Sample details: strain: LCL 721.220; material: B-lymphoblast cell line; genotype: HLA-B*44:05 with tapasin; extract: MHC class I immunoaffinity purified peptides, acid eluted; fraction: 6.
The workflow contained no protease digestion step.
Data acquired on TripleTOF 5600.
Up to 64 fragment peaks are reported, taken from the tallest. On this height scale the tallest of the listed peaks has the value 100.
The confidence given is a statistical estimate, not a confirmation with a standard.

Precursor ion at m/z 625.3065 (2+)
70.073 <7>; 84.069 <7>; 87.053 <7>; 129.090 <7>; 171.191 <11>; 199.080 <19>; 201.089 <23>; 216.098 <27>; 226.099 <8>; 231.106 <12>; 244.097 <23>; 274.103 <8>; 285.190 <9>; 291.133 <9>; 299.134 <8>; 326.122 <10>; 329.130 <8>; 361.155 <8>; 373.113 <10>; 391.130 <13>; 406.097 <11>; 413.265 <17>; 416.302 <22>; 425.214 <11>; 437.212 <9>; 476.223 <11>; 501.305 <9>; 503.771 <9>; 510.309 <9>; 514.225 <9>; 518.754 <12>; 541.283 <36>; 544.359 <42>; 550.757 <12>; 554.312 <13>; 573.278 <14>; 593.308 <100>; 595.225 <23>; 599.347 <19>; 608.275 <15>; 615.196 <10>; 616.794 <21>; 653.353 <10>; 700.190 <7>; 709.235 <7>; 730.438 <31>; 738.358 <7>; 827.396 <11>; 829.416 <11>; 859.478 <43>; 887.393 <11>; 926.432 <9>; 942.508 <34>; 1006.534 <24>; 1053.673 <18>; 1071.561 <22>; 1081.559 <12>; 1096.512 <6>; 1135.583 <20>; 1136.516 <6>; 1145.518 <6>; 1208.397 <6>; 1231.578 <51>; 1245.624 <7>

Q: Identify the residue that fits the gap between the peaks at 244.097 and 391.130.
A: Subtraction gives 147.033, which matches the residue mass of methionine (M) with oxidation (147.035).

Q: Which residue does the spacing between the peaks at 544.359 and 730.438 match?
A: The difference is 186.079, which corresponds to tryptophan (W), residue mass 186.079.

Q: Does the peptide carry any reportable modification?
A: Affirmative: oxidation on M3.

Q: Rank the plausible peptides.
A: NEM(+15.99)EWQRKL - 0.99

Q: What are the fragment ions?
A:
parent-CH4SO++: 593.308
y6: 859.478
y4: 544.359
y5: 730.438
a2: 216.098
b2: 244.097
y8-CH4SO: 1071.561
y3: 416.302
parent-NH3++: 616.794
internal WQRK: 599.347
internal QRK: 413.265
b3: 391.130
b8-H2O++: 550.757
b3-H2O: 373.113

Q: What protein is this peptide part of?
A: Inositol 1,4,5-trisphosphate-gated calcium channel ITPR3 (ITPR3, Q14573), residues 2180 to 2188.

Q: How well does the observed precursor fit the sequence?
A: That is an error of +5.1 ppm, since the calculated m/z is 625.3033.